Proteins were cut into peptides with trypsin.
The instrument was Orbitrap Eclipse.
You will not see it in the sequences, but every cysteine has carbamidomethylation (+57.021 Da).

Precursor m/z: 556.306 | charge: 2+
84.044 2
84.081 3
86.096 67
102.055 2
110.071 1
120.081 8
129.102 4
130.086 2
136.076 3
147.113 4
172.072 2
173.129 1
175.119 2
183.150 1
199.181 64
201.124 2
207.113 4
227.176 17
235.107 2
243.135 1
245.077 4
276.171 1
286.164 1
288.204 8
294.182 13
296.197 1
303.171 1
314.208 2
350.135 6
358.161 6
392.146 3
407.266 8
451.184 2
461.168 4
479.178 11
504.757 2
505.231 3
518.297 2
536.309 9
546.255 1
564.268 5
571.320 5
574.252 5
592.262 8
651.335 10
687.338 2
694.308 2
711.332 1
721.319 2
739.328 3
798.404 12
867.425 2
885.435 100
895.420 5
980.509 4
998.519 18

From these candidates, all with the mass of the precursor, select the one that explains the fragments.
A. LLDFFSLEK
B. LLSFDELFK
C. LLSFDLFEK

Best fit: B
Matched ions (b and y): 4 for A, 10 for B and 8 for C.

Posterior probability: 99%
Annotated peaks:
- 147.113: y1
- 294.182: y2
- 407.266: y3
- 536.309: y4
- 651.335: y5
- 798.404: y6
- 885.435: y7
- 998.519: y8
- 227.176: b2
- 314.208: b3
- 129.102: y1-H2O
- 130.086: y1-NH3
- 276.171: y2-H2O
- 518.297: y4-H2O
- 867.425: y7-H2O
- 980.509: y8-H2O
- 296.197: b3-H2O
- 687.338: b6-H2O
- 199.181: a2
- 173.129: int LS-CO
- 201.124: int LS
- 207.113: int SF-CO
- 235.107: int SF
- 243.135: int EL
- 245.077: int DE
- 350.135: int SFD
- 358.161: int DEL
- 392.146: int FDE
- 479.178: int SFDE
- 505.231: int FDEL
- 84.044: imm. E-H2O
- 84.081: imm. K-NH3
- 86.096: imm. L/I
- 102.055: imm. E
- 120.081: imm. F